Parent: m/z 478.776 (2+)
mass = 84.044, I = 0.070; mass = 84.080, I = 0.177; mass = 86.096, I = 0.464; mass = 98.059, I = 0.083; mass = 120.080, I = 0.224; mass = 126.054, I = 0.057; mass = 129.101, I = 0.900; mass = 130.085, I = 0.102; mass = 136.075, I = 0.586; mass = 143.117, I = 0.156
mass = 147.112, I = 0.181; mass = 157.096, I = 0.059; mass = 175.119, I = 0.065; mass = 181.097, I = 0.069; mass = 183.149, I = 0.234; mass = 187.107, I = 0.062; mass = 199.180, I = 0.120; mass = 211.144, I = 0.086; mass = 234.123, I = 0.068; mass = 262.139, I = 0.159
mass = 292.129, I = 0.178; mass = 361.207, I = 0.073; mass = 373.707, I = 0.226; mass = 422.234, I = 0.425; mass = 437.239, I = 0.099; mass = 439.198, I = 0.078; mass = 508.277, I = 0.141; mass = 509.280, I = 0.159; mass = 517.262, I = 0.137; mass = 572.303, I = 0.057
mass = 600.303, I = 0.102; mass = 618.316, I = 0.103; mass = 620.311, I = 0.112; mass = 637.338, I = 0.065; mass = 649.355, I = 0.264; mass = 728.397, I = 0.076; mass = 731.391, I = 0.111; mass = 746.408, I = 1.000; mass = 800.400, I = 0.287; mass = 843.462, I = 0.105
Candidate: LPPPELYK
Certainty: secure, 99%
Not ruled out: n/a
Explained intensity: 66%; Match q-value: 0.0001; Precursor neutral mass: 955.537 Da
Identified fragments: 84.04 = Imm-E-H2O | 84.08 = Imm-K-NH3 | 86.10 = Imm-L/I | 129.10 = y1-H2O | 130.09 = y1-NH3 | 136.08 = Imm-Y | 147.11 = y1 | 183.15 = a2 | 211.14 = b2 | 373.71 = y6(2+) | 422.23 = y7(2+) | 437.24 = int(PPEL) | 600.30 = int(PPELY) | 649.36 = y5 | 728.40 = y6-H2O | 746.41 = y6 | 843.46 = y7

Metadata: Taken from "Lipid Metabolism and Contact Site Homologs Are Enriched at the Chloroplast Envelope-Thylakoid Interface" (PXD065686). Species sampled: Lathyrus oleraceus. Digestion enzyme: trypsin. The mass spectrometer used for acquisition was Orbitrap Eclipse.